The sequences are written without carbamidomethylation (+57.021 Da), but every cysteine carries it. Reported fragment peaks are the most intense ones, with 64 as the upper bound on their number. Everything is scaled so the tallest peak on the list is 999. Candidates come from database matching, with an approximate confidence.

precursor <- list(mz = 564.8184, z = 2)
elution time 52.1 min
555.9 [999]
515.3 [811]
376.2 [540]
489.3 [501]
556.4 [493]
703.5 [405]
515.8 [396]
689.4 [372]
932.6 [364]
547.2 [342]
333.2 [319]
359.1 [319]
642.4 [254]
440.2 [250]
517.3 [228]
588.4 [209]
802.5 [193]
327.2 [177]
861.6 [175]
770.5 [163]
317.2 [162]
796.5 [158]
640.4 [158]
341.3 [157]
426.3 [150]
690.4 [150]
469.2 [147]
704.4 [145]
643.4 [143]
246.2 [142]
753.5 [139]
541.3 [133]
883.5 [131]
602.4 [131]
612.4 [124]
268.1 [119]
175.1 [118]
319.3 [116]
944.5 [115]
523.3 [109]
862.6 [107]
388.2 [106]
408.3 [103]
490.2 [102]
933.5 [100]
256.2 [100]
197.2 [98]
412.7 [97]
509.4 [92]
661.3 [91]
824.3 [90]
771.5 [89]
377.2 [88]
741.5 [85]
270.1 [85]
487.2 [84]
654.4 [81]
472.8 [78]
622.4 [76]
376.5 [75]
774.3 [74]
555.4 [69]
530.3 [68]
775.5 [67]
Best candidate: LAAALTAEAAAR - 99%
PTMs: none
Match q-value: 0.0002
Protein: NAD(P)(+)--arginine ADP-ribosyltransferase (AB1Y20_016448, A0AB34IFX3)
Residues: 284-295
Observed mass: 1127.622 Da
Order not fixed by the main ion series: L1-A2
Peak annotations:
* 175.1 = y1
* 246.2 = y2
* 256.2 = b3
* 317.2 = y3
* 327.2 = b4
* 388.2 = y4
* 440.2 = b5
* 472.8 = y10²⁺
* 517.3 = y5
* 523.3 = b6-H2O
* 541.3 = b6
* 555.9 = parent-H2O²⁺
* 588.4 = y6
* 612.4 = b7
* 689.4 = y7
* 690.4 = y7 isotope
* 741.5 = b8
* 802.5 = y8
* 883.5 = b10
* 944.5 = y10

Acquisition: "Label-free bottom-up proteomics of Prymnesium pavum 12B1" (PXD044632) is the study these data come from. Biological source: Prymnesium parvum. Experimental condition: strain: 12B1; material: lyophilized cell pellet; extract: tryptic peptides (urea/SDS lysate). Cleaved with trypsin. Recorded with CID fragmentation (instrument: Orbitrap Fusion). Fragment tolerance: 0.5 m/z.